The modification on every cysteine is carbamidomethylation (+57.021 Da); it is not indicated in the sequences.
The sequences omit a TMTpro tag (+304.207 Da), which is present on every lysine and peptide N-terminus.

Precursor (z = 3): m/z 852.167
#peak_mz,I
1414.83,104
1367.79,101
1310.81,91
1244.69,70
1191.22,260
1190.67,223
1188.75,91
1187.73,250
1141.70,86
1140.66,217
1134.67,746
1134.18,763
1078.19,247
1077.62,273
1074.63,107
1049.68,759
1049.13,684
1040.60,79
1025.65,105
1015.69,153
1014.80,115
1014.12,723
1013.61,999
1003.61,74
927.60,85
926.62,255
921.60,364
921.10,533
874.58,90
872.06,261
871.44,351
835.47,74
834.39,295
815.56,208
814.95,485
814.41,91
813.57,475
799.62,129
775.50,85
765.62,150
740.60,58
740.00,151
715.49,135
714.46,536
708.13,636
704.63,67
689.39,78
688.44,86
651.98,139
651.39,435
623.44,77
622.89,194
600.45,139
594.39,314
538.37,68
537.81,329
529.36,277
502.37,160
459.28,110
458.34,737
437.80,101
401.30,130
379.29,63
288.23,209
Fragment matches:
288.23	y2
401.30	y3
458.34	y4
529.36	y5
600.45	y6
714.46	y7
813.57	y8
926.62	y9
1025.65	y10
1140.66	y11
1310.81	y13
1367.79	y14
704.63	b5
775.50	b6
874.58	b7
437.80	b7(2+)
1003.61	b8
502.37	b8(2+)
1074.63	b9
537.81	b9(2+)
1187.73	b10
594.39	b10(2+)
1244.69	b11
622.89	b11(2+)
651.39	b12(2+)
1414.83	b13
708.13	b13(2+)
765.62	b14(2+)
814.95	b15(2+)
871.44	b16(2+)
921.10	b17(2+)
1013.61	b19(2+)
1049.13	b20(2+)
1077.62	b21(2+)
1134.18	b22(2+)
1190.67	b23(2+)
459.28	y4 13C
715.49	y7 13C
814.41	y8 13C
927.60	y9 13C
1141.70	y11 13C
1188.75	b10 13C
Ranking:
1. AGVATAVEALGGLDVLVNAAGILR (99%)
Modifications: only the fixed ones
Intensity explained: 69%
Cleavages seen: 19 of 23
Taxon: Streptomyces formicae
Measured neutral mass: 2553.479 Da

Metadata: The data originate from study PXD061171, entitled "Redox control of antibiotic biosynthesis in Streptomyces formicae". Sample from Streptomyces formicae. Digestion enzyme: trypsin. Data were collected with CID fragmentation on Orbitrap Eclipse. Fragment m/z values are accurate only to about 0.5.